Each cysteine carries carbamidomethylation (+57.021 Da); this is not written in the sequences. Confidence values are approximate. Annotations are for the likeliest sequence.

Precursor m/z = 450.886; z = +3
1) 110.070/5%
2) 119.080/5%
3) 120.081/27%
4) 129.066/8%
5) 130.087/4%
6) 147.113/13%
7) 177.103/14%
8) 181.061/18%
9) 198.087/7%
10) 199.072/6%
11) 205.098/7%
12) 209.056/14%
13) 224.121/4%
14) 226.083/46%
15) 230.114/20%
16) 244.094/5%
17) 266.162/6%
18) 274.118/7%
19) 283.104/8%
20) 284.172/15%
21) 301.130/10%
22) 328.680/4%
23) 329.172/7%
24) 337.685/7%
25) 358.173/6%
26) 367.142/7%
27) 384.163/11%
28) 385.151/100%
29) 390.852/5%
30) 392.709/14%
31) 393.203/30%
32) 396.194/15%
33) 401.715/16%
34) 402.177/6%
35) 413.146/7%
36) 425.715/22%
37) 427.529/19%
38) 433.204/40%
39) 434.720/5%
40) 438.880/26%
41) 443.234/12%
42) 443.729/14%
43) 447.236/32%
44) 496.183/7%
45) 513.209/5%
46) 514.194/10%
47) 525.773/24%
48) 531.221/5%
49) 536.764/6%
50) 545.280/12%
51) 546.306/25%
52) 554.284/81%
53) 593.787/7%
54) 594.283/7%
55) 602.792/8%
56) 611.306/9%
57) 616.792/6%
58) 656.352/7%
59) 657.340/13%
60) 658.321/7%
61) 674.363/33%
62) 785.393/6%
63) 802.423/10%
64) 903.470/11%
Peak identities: [(147.113, "y_1 +K"), (284.172, "y_2 +H"), (447.236, "y_3 +Y"), (224.121, "y_3++"), (546.306, "y_4 +V"), (674.363, "y_5 +Q"), (337.685, "y_5++"), (802.423, "y_6 +Q"), (401.715, "y_6++"), (903.470, "y_7 +T"), (525.773, "y_8++ +F"), (554.284, "y_9++ +G"), (611.306, "y_10++ +N"), (244.094, "b_2 +EN"), (130.087, "y_1-NH3"), (266.162, "y_2-H2O"), (657.340, "y_5-NH3"), (329.172, "y_5-NH3++"), (785.393, "y_6-NH3"), (393.203, "y_6-NH3++"), (443.234, "y_7-H2O++"), (443.729, "y_7-NH3++"), (545.280, "y_9-H2O++"), (602.792, "y_10-NH3++"), (226.083, "b_2-H2O"), (283.104, "b_3-H2O"), (531.221, "b_5-H2O"), (177.103, "int GF-CO"), (205.098, "int GF"), (230.114, "int TQ"), (301.130, "int YH"), (358.173, "int TQQ"), (110.070, "Imm-H"), (120.081, "Imm-F")]
Top hit: ENGFTQQVYHK (prob. 99%)
PTMs: none
Source protein: La-related protein 1B (LARP1B, Q659C4)
Neutral mass: 1349.636 Da
Order not shown by the fragments: none

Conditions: Sample origin: Homo sapiens. The sample was digested using trypsin. Peptides were fragmented with HCD.